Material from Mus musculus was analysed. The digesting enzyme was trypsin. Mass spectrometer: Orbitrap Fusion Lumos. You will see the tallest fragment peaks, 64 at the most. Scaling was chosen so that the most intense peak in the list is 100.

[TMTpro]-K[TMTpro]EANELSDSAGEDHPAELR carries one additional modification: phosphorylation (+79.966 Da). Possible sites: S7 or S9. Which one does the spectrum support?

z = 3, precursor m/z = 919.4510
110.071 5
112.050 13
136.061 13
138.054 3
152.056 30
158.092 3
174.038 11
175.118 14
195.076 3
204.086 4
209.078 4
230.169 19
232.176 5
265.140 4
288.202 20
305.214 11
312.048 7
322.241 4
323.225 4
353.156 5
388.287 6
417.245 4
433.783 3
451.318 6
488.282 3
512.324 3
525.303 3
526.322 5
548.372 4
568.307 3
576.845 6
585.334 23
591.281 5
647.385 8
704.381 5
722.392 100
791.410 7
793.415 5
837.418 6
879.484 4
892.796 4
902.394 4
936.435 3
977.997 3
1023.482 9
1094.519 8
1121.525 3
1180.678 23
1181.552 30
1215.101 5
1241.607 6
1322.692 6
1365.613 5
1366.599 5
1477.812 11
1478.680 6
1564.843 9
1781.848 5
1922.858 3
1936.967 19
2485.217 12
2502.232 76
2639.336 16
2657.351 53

y11^2+ at 591.281 and y11 at 1181.552 will fit S7 but will not fit S9. The residue carrying it is S7: [TMTpro]-K[TMTpro]EANELS[Phospho]DSAGEDHPAELR.

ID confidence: secure, 99%
Peak annotations: 110.071 [imm(H)] | 158.092 [y1-NH3] | 175.118 [y1] | 288.202 [y2] | 305.214 [whole tag] | 417.245 [y3] | 433.783 [b2^2+] | 488.282 [y4] | 526.322 [b4^2+] | 568.307 [y5-NH3] | 585.334 [y5] | 591.281 [y11^2+] | 647.385 [b6^2+] | 704.381 [y6-H2O] | 722.392 [y6] | 837.418 [y7] | 1023.482 [y9] | 1094.519 [y10] | 1180.678 [b5] | 1181.552 [y11] | 1477.812 [b8-H3PO4] | 1478.680 [y14-H3PO4] | 1564.843 [b9-H3PO4] | 1936.967 [b13-H3PO4]